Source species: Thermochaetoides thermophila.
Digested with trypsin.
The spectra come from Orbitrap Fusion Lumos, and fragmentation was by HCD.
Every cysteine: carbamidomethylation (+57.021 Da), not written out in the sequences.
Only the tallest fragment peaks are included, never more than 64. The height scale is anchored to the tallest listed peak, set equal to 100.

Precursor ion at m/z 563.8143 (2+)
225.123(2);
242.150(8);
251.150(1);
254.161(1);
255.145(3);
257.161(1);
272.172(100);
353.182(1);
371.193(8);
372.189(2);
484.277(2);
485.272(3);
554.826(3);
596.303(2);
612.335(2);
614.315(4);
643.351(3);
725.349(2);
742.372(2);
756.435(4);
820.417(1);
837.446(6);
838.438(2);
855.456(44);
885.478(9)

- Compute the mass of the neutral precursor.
  The expression (m/z − 1.00728) × 2 evaluates to 1125.614 Da.

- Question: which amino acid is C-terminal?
  R, that is, arginine.

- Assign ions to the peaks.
    272.172 y2
  643.351 y5
  756.435 y6
  885.478 y7
  242.150 b2
  371.193 b3
  484.277 b4
  612.335 b5
  855.456 b7
  254.161 y2-H2O
  255.145 y2-NH3
  225.123 b2-NH3
  353.182 b3-H2O
  837.446 b7-H2O
  838.438 b7-NH3
  257.161 int(QK)
  372.189 int(QKD)
  485.272 int(LQKD)

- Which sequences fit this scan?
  {"LQELQKDPR": 0.99}

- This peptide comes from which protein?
  Mitochondrial inner membrane protein oxa1-like protein (CTHT_0069130, G0SH89, Chaetomium thermophilum), residues 262 to 270.

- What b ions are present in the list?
  b2, b3, b4, b5 and b7.

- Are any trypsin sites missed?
  1 skipped, after K6.